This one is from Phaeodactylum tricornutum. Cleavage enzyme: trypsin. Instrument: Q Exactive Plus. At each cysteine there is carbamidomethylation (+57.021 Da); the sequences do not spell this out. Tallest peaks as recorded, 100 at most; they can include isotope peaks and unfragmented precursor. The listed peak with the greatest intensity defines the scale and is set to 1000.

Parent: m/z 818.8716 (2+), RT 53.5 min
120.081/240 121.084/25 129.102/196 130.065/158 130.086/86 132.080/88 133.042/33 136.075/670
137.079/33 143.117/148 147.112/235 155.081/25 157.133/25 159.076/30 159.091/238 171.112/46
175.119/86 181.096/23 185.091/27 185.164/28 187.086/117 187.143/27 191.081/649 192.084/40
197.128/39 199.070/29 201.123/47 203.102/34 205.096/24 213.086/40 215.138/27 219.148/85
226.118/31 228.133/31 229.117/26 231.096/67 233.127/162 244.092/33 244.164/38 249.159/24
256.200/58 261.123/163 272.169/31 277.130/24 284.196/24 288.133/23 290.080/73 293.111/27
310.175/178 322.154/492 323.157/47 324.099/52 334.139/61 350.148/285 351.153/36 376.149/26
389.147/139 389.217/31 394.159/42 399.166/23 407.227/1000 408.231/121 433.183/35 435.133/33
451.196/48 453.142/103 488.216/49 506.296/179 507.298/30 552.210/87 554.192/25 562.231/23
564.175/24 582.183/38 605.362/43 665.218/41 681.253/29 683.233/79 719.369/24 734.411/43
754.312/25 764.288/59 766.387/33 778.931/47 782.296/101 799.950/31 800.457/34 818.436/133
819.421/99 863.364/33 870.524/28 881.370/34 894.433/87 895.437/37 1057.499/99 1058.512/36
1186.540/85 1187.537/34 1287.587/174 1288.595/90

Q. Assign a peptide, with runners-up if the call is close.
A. {"YWTEYCEVVPYK": "99%"}

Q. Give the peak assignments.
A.
  407.227 y3+
  136.075 Y immonium
  322.154 a2+
  350.148 b2+
  159.091 W immonium
  147.112 y1+
  129.102 y1-H2O+
  506.296 y4+
  310.175 y2+
  1287.587 y10+
  261.123 internal PY
  233.127 internal PY-CO
  389.147 internal CEV
  408.231 y3+ isotope
  453.142 internal EYC
  1057.499 y8+
  1288.595 y10+ isotope
  894.433 y7+
  552.210 internal YCEV
  130.086 y1-NH3+
  1186.540 y9+
  290.080 internal CE
  231.096 internal TE
  324.099 internal YC
  488.216 internal CEVV
  451.196 b3+
  201.123 internal EV-CO
  323.157 a2+ isotope
  605.362 y5+
  734.411 y6+
  394.159 internal TEY
  213.086 internal TE-H2O
  197.128 internal VP
  582.183 internal EYCE
  895.437 y7+ isotope
  1058.512 y8+ isotope
  351.153 b2+ isotope
  433.183 b3-H2O+
  203.102 internal TE-CO
  1187.537 y9+ isotope
  137.079 Y immonium isotope
  435.133 internal EYC-H2O
  133.042 C(cam) immonium
  389.217 y3-H2O+
  507.298 y4+ isotope
  293.111 internal EY
  229.117 internal EV
  376.149 internal TEY-H2O
  554.192 internal TEYC
  288.133 internal WT
  562.231 b4-H2O+

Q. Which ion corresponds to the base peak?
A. m/z 407.227 represents y3+, namely the last 3 residues (PYK), charge 1+.

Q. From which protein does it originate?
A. 7-dehydrocholesterol reductase (PHATRDRAFT_30461, B7GB43), residues 446 to 457.

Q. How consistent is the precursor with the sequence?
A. Against the calculated m/z of 818.8712, the error is +0.4 ppm.